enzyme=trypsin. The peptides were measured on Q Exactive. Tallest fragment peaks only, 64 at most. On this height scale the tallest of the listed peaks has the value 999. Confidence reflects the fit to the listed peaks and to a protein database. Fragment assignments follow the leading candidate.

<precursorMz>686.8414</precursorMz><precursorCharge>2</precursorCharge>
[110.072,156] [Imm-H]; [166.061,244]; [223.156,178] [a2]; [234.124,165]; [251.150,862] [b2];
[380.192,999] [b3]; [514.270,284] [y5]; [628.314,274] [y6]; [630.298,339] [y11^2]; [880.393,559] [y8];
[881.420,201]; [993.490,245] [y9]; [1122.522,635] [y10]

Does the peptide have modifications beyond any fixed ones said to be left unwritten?
No modification to report.

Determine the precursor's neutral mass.
Result 1371.668 Da; calc: (m/z − 1.00728) × 2.

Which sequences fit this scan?
LHELHDNPGANR (confidence 99%)

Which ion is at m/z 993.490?
For m/z 993.490, the assignment is y9: the last 9 residues (LHDNPGANR), charge 1+.

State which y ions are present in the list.
y5, y6, y8, y9, y10 and y11.